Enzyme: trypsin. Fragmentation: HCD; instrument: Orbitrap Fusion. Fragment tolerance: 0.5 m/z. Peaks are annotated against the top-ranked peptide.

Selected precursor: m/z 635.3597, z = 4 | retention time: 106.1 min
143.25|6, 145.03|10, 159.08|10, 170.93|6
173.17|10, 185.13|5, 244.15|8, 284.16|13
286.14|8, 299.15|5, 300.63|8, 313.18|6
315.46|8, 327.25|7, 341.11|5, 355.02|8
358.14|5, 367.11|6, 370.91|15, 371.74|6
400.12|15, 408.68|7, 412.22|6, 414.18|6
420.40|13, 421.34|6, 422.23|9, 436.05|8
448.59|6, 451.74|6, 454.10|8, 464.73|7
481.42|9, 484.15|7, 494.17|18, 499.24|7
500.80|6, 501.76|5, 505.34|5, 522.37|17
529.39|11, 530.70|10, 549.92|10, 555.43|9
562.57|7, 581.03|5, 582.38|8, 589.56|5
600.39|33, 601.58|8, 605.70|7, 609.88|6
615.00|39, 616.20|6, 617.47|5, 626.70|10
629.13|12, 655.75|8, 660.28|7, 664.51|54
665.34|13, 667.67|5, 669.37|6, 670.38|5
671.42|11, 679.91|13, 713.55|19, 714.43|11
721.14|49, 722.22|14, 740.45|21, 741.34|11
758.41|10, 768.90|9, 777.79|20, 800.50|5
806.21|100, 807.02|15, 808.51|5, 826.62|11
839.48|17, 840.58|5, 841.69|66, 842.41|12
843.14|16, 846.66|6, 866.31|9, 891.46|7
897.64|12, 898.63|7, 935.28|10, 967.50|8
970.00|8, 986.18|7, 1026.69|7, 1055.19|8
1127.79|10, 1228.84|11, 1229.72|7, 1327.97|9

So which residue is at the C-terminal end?
Lysine, written K.

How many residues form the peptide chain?
Residues: 25.

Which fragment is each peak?
244.15,y2
529.39,y4
713.55,y6
826.62,y7
897.64,y8
1026.69,y9
1127.79,y10
1228.84,y11
615.00,y11++
1327.97,y12
664.51,y12++
721.14,y13++
777.79,y14++
806.21,y15++
841.69,y16++
173.17,b2
286.14,b3
671.42,b7
758.41,b8
549.92,b12++
808.51,y7-H2O
740.45,b8-H2O
839.48,b9-H2O
967.50,b11-H2O
582.38,b6-H2O or y5-H2O
600.39,y5 or b6
970.00,y19++ or b20++
741.34,b8-H2O iso1
840.58,b9-H2O iso1
898.63,y8 iso1
1229.72,y11 iso1

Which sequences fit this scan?
TALQDAASVAGLLVTTEALIAERPK
Probability correct: 0.99